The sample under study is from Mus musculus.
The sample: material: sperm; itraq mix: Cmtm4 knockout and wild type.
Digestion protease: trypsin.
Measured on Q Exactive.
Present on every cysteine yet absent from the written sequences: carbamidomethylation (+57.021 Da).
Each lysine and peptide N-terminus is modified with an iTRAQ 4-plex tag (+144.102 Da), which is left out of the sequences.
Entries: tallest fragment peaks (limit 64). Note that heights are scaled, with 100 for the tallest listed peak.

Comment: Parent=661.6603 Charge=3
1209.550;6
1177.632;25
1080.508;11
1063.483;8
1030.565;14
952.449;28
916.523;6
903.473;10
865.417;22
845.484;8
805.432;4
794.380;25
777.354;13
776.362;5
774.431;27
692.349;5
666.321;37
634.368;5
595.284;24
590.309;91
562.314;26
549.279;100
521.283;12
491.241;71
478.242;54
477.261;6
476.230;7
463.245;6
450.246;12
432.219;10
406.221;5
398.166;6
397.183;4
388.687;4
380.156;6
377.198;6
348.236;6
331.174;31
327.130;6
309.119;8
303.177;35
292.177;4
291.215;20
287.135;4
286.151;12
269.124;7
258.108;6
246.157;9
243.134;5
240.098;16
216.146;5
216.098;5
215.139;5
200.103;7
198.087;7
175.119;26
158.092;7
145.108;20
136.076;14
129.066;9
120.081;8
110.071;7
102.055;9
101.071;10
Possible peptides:
- TMNVAIEQSAQAYEQR (0.99)
Elemental formula: C80[13C]3H135N24[15N]O29S
Calculated monoisotopic mass: 1981.9649 Da
Precursor error: -2.9 ppm
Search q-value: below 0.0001
Protein: Coiled-coil domain-containing protein 63 (Ccdc63, Q8CDV6)
Taxon: Mus musculus
Neutral mass: 1981.959 Da
Order not fixed by the main ion series: A5-I6
Identified fragments:
1209.550;6 [y10]
1177.632;25 [?]
1080.508;11 [y9]
1063.483;8 [y9-NH3]
1030.565;14 [?]
952.449;28 [y8]
916.523;6 [?]
903.473;10 [b7]
865.417;22 [y7]
845.484;8 [?]
805.432;4 [?]
794.380;25 [y6]
777.354;13 [y6-NH3]
776.362;5 [y6-H2O]
774.431;27 [b6]
692.349;5 [?]
666.321;37 [y5]
634.368;5 [?]
595.284;24 [y4]
590.309;91 [b4]
562.314;26 [a4]
549.279;100 [?]
521.283;12 [?]
491.241;71 [b3]
478.242;54 [?]
477.261;6 [?]
476.230;7 [?]
463.245;6 [a3]
450.246;12 [?]
432.219;10 [y3]
406.221;5 [?]
398.166;6 [?]
397.183;4 [?]
388.687;4 [y6-H2O 2+]
380.156;6 [?]
377.198;6 [b2]
348.236;6 [?]
331.174;31 [?]
327.130;6 [?]
309.119;8 [?]
303.177;35 [y2]
292.177;4 [?]
291.215;20 [?]
287.135;4 [int(QSA)]
286.151;12 [y2-NH3]
269.124;7 [int(QSA-H2O)]
258.108;6 [int(EQ)]
246.157;9 [b1]
243.134;5 [int(IE)]
240.098;16 [int(EQ-H2O)]
216.146;5 [?]
216.098;5 [int(QS)]
215.139;5 [int(IE-CO)]
200.103;7 [int(AQ)]
198.087;7 [int(QS-H2O)]
175.119;26 [y1]
158.092;7 [y1-NH3]
145.108;20 [tag ion]
136.076;14 [Imm-Y]
129.066;9 [?]
120.081;8 [?]
110.071;7 [?]
102.055;9 [Imm-E]
101.071;10 [Imm-Q]